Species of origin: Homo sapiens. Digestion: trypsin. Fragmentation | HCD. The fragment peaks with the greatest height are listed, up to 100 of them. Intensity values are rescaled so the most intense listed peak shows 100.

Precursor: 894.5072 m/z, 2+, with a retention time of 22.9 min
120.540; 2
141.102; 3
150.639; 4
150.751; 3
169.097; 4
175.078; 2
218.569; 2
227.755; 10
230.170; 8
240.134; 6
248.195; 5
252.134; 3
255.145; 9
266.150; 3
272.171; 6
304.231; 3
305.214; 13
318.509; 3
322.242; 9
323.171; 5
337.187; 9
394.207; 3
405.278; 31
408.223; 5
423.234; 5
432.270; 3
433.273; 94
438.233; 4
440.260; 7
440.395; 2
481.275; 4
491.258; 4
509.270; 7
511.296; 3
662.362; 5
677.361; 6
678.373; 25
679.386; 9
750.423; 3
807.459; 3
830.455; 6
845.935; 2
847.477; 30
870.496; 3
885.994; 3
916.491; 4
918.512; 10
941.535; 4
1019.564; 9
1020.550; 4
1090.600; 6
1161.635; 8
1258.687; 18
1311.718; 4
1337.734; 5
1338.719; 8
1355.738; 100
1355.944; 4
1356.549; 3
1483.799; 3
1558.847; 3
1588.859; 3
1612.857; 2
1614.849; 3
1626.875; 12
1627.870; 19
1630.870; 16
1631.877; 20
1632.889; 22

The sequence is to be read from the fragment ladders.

Given a precursor m/z of 894.5072 and a charge of 2+, the neutral mass equals 1787.000 Da.

y series, C-terminal end first, starting from the mass of water plus a proton (19.018):
y2 272.171: +253.153 = a mass that would fit P + R
y4 440.260: +168.089 = a mass that would fit A + P
y5 511.296: +71.036 = A
y7 679.386: +168.090 = a mass that would fit A + P
y8 750.423: +71.037 = A
y9 847.477: +97.054 = P
y10 918.512: +71.035 = A
y11 1019.564: +101.052 = T
y12 1090.600: +71.036 = A
y13 1161.635: +71.035 = A
y14 1258.687: +97.052 = P
y15 1355.738: +97.051 = P
From the last y ion to the intact peptide (MH+): 432.27 = Q with the terminal +304.21

The b series goes from the N-terminus, and its starting value is a proton (1.007):
b1 433.273: +432.266 = Q with the terminal +304.21
b 870.496: +437.223 = a gap of unknown composition
b 941.535: +71.039 = A

Reading, N- to C-terminus: [+304.2071]-QPPAATAPA[168.090]A[168.089][253.153] (unresolved stretches are given as masses).

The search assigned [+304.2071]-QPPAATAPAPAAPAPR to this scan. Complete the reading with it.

168.090: PA, 168.090 by calculation
168.089: PA, 168.090 by calculation
253.153: PR, 253.154 by calculation
Its calculated mass is 1787.001 Da, and the precursor gives 1787.000.

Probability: 99%
Ions assigned: int(PA-CO) 141.102; int(PA) 169.097; int(PAA) 240.134; y2-NH3 255.145; int(PPA) 266.150; y2 272.171; tag ion 305.214; int(PPAA) 337.187; a1 405.278; int(PAPAA) 408.223; y4-NH3 423.234; b1 433.273; int(PPAAT) 438.233; y4 440.260; int(PPAATA) 509.270; y5 511.296; y7-NH3 662.362; y15(2+) 678.373; y7 679.386; y8 750.423; y9-NH3 830.455; y9 847.477; b6 870.496; precursor-NH3(2+) 885.994; y10 918.512; b7 941.535; y11 1019.564; y12 1090.600; y13 1161.635; y14 1258.687; y15-H2O 1337.734; y15-NH3 1338.719; y15 1355.738